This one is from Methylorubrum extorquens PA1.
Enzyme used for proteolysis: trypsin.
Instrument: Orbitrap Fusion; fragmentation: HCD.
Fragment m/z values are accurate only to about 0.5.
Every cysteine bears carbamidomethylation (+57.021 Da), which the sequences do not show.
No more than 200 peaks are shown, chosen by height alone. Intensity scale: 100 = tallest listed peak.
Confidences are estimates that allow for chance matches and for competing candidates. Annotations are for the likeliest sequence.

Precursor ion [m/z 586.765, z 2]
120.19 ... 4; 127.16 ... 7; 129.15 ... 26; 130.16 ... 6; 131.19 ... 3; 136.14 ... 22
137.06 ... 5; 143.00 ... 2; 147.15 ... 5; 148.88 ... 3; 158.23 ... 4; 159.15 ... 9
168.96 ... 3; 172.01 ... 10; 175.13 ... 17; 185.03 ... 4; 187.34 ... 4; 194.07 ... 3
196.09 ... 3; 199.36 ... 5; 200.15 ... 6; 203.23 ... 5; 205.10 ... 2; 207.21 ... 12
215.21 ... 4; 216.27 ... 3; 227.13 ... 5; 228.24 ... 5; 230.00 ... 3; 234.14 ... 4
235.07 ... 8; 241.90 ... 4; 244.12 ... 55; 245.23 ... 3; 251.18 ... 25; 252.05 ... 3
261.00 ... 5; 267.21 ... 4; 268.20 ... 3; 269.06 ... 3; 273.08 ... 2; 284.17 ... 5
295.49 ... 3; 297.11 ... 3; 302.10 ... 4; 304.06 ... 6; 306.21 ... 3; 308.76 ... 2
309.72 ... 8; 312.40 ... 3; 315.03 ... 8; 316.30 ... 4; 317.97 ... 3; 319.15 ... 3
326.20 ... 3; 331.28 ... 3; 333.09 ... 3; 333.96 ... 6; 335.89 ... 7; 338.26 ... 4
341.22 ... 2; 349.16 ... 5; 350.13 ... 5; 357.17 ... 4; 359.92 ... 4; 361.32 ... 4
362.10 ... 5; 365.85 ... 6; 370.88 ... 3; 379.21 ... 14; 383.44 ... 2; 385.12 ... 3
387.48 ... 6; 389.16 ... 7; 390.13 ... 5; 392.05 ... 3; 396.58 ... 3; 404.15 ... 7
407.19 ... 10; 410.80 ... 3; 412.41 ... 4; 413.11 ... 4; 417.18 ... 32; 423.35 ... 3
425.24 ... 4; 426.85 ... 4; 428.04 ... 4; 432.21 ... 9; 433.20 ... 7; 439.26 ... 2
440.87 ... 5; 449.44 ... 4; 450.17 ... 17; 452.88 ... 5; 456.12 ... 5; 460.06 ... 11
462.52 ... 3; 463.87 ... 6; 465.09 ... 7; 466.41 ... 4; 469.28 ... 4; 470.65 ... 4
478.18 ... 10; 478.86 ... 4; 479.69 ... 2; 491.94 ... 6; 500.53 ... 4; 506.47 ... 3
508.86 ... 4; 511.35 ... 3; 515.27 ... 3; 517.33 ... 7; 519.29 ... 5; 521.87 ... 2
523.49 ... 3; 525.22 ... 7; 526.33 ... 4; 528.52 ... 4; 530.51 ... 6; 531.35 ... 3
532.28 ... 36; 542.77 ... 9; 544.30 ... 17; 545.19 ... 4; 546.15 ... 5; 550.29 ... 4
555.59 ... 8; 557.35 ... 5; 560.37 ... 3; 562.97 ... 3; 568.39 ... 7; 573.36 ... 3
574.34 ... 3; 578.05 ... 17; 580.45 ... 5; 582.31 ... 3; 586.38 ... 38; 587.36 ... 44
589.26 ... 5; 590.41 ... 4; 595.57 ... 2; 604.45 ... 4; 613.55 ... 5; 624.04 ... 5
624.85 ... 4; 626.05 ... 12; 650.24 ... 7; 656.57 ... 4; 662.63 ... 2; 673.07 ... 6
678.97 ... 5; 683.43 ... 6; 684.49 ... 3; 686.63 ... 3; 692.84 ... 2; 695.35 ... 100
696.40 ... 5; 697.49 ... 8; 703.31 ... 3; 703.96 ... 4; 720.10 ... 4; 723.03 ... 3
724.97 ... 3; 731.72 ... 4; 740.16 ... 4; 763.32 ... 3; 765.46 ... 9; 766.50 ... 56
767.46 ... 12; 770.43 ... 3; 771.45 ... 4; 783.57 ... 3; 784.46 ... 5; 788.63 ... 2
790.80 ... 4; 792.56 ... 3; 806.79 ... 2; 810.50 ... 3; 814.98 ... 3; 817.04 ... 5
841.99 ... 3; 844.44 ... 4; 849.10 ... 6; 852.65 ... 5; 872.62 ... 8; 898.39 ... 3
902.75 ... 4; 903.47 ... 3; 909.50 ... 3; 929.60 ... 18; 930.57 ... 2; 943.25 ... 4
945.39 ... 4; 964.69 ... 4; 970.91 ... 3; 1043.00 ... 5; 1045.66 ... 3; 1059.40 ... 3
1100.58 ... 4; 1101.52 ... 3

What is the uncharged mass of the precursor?
Result 1171.515 Da; calc: (m/z − 1.00728) × 2.

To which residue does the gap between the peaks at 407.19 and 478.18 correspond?
Peak-to-peak difference 70.99; matches alanine (A), residue mass 71.04.

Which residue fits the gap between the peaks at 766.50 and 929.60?
The spacing comes out at 163.10. That corresponds to tyrosine (Y), residue mass 163.06.

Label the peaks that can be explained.
y1 +R (175.13) | y3 +LE (417.18) | y4 +D (532.28) | y5 +Y (695.35) | y6 +A (766.50) | y7 +Y (929.60) | b2 +AG (129.15) | b3 +D (244.12) | b4 +Y (407.19) | b5 +A (478.18) | b4-H2O (389.16) | a4 (379.21) | a5 (450.17) | parent-H2O^2+ (578.05) | imm(Y) (136.14) | y5 M+1 (696.40) | y6 M+1 (767.46) | y7 M+1 (930.57)

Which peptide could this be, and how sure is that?
AGDYAYDLER
ID confidence: very strong
Other possibilities: none in contention

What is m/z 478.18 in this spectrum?
The signal at m/z 478.18 is annotated b5: the first 5 residues (AGDYA), charge 1+.

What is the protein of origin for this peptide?
Serine protease (KEC54_21925, A0AAX3WDS5), residues 17 to 26 (not unique: other genes encoding it, 1).